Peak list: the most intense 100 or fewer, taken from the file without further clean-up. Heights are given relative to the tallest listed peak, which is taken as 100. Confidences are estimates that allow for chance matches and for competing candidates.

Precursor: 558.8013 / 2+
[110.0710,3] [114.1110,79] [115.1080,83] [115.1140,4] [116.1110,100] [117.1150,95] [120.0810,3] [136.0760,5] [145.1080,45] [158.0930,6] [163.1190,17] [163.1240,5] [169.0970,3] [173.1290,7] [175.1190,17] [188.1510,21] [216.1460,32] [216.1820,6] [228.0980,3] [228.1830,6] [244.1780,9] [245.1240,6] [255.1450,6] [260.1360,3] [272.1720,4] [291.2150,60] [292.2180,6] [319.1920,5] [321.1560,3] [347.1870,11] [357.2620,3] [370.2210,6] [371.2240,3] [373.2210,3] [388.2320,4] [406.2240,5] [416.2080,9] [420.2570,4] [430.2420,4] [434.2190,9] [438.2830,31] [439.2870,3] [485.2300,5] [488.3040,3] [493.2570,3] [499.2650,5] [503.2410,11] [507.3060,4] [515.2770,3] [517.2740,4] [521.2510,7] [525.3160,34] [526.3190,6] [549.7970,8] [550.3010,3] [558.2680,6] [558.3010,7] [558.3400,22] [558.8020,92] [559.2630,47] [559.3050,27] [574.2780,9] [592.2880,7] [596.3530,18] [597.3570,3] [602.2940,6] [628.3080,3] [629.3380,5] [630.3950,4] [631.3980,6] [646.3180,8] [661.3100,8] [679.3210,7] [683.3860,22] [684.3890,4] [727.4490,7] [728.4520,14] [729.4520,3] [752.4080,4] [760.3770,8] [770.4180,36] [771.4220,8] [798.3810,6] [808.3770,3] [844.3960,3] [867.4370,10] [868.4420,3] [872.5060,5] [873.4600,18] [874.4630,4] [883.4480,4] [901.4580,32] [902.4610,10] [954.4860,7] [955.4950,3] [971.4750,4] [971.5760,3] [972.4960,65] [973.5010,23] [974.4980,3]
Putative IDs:
#1 [iTRAQ4plex]-AMSSASFK[iTRAQ4plex] (very high, 99%)
Modified residues: an iTRAQ 4-plex tag on the N-terminus and an iTRAQ 4-plex tag on K8
Calculated mass: 1115.5889 Da
Precursor mass error: -0.7 ppm
Share of listed intensity explained: 68%
Organism: Mus musculus
Order not fixed by the main ion series: none
Fragment assignments: y1 (291.2150) | y2 (438.2830) | y3 (525.3160) | y4 (596.3530) | y5 (683.3860) | y6 (770.4180) | y7 (901.4580) | b1 (216.1460) | b2 (347.1870) | b3 (434.2190) | b4 (521.2510) | b5 (592.2880) | b6 (679.3210) | y3-H2O (507.3060) | y6-H2O (752.4080) | y7-H2O (883.4480) | b3-H2O (416.2080) | b4-H2O (503.2410) | b5-H2O (574.2780) | b6-H2O (661.3100) | b7-H2O (808.3770) | a1 (188.1510) | a2 (319.1920) | a3 (406.2240) | a4 (493.2570) | p-H2O++ (549.7970) | p++ (558.8020) | Imm-F (120.0810) | whole tag (145.1080) | reporter (114.1110) | reporter (115.1080) | reporter (115.1140) | reporter (116.1110) | reporter (117.1150) | y1 M+1 (292.2180) | y2 M+1 (439.2870) | y3 M+1 (526.3190) | p-H2O++ M+1 (550.3010) | p++ M+1 (559.3050) | y4 M+1 (597.3570) | y5 M+1 (684.3890) | y6 M+1 (771.4220) | y7 M+1 (902.4610)

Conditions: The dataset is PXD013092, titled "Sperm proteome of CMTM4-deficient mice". Organism(s): Mus musculus. Experimental condition: material: sperm; itraq mix: Cmtm4 knockout and wild type. Proteolysis: trypsin. MS/MS acquired on Q Exactive.